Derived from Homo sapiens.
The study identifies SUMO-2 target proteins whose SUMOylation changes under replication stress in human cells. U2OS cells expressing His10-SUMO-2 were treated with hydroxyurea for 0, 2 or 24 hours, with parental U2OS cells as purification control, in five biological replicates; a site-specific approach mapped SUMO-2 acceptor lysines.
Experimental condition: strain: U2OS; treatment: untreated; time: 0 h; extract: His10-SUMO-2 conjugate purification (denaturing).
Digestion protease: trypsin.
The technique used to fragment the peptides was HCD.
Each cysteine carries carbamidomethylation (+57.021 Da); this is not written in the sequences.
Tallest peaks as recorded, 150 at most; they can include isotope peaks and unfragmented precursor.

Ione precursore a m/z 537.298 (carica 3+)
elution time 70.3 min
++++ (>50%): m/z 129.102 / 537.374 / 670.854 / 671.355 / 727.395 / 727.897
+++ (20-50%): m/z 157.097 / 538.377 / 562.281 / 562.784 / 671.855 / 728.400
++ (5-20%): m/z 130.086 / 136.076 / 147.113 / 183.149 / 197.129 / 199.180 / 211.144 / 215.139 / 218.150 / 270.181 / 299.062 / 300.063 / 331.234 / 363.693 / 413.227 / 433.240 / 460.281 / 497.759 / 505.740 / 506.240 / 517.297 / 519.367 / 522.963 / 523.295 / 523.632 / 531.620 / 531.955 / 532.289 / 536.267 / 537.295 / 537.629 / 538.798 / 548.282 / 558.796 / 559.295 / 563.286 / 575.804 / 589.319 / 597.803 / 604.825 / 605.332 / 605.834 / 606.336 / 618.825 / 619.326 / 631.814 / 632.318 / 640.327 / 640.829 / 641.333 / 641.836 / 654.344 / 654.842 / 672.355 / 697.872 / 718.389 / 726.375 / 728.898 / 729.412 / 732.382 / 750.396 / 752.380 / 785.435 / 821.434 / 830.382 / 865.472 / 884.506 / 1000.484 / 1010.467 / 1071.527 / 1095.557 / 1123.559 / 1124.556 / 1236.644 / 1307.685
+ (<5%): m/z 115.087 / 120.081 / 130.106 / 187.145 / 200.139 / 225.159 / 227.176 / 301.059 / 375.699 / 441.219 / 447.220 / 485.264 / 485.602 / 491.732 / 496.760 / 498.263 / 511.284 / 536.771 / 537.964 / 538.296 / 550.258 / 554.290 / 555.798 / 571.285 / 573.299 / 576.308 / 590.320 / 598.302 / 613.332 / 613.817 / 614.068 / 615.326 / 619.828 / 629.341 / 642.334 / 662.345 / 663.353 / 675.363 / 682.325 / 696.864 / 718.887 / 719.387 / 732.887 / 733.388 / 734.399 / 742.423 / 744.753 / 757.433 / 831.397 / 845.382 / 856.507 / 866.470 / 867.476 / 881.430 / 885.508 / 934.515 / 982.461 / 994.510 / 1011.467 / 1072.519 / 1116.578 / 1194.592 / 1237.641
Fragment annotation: y12(2+) (727.395), y12(2+) M+1 (727.897), a1 (129.102), y11(2+) (670.854), y11(2+) M+1 (671.355), y12(2+) M+2 (728.400), b1 (157.097), y11(2+) M+2 (671.855), y1 (147.113), y10(2+) (605.332), y12(2+) M+3 (728.898), y1-NH3 (130.086), y5 (589.319), b10(2+) M+2 (641.333), y2 (218.150), b10(2+) (640.327), y10(2+) M+1 (605.834), b6 (785.435), y11(2+) M+3 (672.355), b2 (270.181), parent(3+) (537.295), b7 (884.506), parent(3+) M+1 (537.629), y6 (726.375), b10(2+) M+1 (640.829), y3 (331.234), parent-NH3(3+) (531.620), b10(2+) M+3 (641.836), parent-NH3(3+) M+1 (531.955), y4 (460.281), y7(2+) (413.227), y6(2+) (363.693), y12-H2O(2+) (718.389), b10-NH3(2+) M+1 (632.318), parent-NH3(3+) M+2 (532.289), b10-NH3(2+) (631.814), y10(2+) M+2 (606.336), b9(2+) (575.804), b12(2+) (732.382), b12(2+) M+1 (732.887), a1 M+1 (130.106), b7 M+1 (885.508), b11(2+) (696.864), y12-H2O(2+) M+1 (718.887), b7-NH3 (867.476), y5 M+1 (590.320), y12(3+) (485.264), y9(2+) (555.798), parent(3+) M+3 (538.296), parent(3+) M+2 (537.964), y12-H2O(2+) M+2 (719.387), y11-NH3(2+) (662.345), b12(2+) M+2 (733.388), b8(2+) (511.284), b9(2+) M+1 (576.308), y2-H2O (200.139), a7 (856.507), y12(3+) M+1 (485.602)
First choice: (carb)-ILMVREVHEELAK, high, 99%
Formula: C70H120N20O21S; Calculated monoisotopic mass: 1608.8658 Da; Protein match: Zinc finger MYM-type protein 4 (ZMYM4, Q5VZL5); Location: 1524-1536; Taxon: Homo sapiens; Neutral mass: 1608.872 Da; Stretches of unproven order: R5-E6